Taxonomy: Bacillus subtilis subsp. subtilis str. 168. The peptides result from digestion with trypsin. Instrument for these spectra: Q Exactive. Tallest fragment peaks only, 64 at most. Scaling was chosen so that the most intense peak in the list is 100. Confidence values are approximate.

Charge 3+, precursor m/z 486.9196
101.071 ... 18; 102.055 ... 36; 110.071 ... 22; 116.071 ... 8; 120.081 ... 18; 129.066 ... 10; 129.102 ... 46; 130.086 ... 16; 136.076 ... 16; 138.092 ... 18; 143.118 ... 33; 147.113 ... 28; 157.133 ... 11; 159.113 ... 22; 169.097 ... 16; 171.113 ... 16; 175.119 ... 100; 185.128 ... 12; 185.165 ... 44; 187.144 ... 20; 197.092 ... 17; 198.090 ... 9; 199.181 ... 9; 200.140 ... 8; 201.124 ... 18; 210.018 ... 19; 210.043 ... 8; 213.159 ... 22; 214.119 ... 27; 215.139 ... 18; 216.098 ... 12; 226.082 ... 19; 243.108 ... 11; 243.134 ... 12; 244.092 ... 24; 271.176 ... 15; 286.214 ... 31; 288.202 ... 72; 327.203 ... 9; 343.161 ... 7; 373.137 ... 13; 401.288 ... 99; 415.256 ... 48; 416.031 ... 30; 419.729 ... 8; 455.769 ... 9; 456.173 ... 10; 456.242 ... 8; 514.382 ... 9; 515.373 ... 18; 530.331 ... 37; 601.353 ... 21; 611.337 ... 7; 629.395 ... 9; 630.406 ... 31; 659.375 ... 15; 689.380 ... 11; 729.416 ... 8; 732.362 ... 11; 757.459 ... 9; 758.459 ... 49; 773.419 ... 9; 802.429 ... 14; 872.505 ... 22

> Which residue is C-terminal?
Arginine (R)

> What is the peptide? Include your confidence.
IVNEETNEELIR [99%]

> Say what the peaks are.
175.119 = y1 | 288.202 = y2 | 401.288 = y3 | 530.331 = y4 | 659.375 = y5 | 773.419 = y6 | 213.159 = b2 | 327.203 = b3 | 456.242 = b4 | 271.176 = y2-17 | 185.165 = a2 | 343.161 = internal VNE | 373.137 = internal NEE | 102.055 = imm(E)